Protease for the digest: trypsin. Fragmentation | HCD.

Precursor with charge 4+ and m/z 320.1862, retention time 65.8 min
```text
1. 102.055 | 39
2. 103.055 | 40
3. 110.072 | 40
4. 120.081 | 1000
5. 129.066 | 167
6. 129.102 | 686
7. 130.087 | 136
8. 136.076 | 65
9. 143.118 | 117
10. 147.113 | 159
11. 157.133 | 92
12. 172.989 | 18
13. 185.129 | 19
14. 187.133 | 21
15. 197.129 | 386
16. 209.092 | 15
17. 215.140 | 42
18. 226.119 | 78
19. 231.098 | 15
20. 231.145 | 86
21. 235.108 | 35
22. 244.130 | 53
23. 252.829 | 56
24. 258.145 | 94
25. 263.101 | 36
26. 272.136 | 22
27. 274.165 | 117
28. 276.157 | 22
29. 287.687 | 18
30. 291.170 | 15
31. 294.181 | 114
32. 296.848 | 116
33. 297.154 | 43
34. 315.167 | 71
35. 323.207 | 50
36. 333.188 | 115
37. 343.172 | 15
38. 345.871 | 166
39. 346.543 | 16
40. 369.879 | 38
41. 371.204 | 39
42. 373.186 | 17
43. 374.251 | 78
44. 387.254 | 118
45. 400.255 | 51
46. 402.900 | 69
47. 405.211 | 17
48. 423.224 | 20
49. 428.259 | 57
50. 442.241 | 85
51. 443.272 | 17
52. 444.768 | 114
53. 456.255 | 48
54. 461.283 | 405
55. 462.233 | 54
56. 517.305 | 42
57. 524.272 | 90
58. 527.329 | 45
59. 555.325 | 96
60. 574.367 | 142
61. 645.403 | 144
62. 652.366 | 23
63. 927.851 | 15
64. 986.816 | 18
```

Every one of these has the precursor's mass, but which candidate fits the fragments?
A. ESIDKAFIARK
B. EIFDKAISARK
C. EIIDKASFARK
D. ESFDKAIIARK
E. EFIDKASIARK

Choose B, EIFDKAISARK. Compare the matched b and y ions: 2 for A, 12 for B, 3 for C, 2 for D and 9 for E.

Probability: 99%
What each peak is:
- Imm-F, 120.081
- y1-H2O, 129.102
- y4, 461.283
- y9+++, 345.871
- y1, 147.113
- y6, 645.403
- y5, 574.367
- y1-NH3, 130.087
- y7++, 387.254
- y8+++, 296.848
- y8++, 444.768
- int AI-CO, 157.133
- y4++, 231.145
- y3, 374.251
- int DKA, 315.167
- int ISAR, 428.259
- int FDKA, 462.233
- int DK, 244.130
- int KAIS, 400.255
- y6++, 323.207
- a2, 215.140
- a1, 102.055
- int FD, 263.101
- int FD-CO, 235.108
- int AI, 185.129
- y5++, 287.687
- y4-H2O, 443.272